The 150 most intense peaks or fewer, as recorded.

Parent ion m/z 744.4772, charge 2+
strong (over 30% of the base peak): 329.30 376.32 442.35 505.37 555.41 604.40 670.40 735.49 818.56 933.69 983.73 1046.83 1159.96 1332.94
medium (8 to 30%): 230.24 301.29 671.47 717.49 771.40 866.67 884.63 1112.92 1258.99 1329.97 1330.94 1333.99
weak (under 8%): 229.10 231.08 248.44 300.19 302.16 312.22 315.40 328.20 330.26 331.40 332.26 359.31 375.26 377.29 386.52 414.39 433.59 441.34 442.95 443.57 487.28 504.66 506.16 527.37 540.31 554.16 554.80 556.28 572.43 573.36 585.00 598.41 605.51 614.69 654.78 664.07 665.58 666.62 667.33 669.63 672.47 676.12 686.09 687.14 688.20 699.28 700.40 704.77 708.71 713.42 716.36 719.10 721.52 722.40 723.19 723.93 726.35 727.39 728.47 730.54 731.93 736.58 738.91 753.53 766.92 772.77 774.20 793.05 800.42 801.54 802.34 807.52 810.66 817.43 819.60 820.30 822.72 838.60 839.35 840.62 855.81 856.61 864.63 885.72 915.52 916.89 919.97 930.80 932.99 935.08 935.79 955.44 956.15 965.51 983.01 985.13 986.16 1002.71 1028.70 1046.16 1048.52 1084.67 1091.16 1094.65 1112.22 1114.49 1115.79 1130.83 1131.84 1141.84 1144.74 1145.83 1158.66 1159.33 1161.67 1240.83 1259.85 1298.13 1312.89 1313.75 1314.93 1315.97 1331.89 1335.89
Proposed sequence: [TMT6plex]-VLLDTLVEK[TMT6plex]
How sure: 99%
Theoretical neutral mass: 1486.9376 Da
Precursor mass error: +1.5 ppm
Bond coverage: 8 of 8
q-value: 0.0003
Source protein: DNA-directed RNA polymerase subunit (PAPYR_4329, A0ABQ8UK52)
Order not fixed by the main ion series: none
Assignments: 301.29 [a1] | 329.30 [b1] | 376.32 [y1] | 377.29 [y1 13C] | 414.39 [a2] | 442.35 [b2] | 487.28 [y2-H2O] | 505.37 [y2] | 527.37 [a3] | 555.41 [b3] | 556.28 [b3 13C] | 604.40 [y3] | 605.51 [y3 13C] | 670.40 [b4] | 671.47 [b4 13C] | 717.49 [y4] | 735.49 [parent-H2O++] | 753.53 [b5-H2O] | 771.40 [b5] | 818.56 [y5] | 819.60 [y5 13C] | 856.61 [a6] | 866.67 [b6-H2O] | 884.63 [b6] | 885.72 [b6 13C] | 915.52 [y6-H2O] | 933.69 [y6] | 983.73 [b7] | 1046.83 [y7] | 1112.92 [b8] | 1159.96 [y8]

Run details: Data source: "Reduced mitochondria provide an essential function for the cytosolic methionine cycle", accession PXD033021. The sample is from Paratrimastix pyriformis. Enzyme: trypsin. MS instrument: Orbitrap Fusion | fragmentation: CID. Fragment tolerance: 0.5 m/z.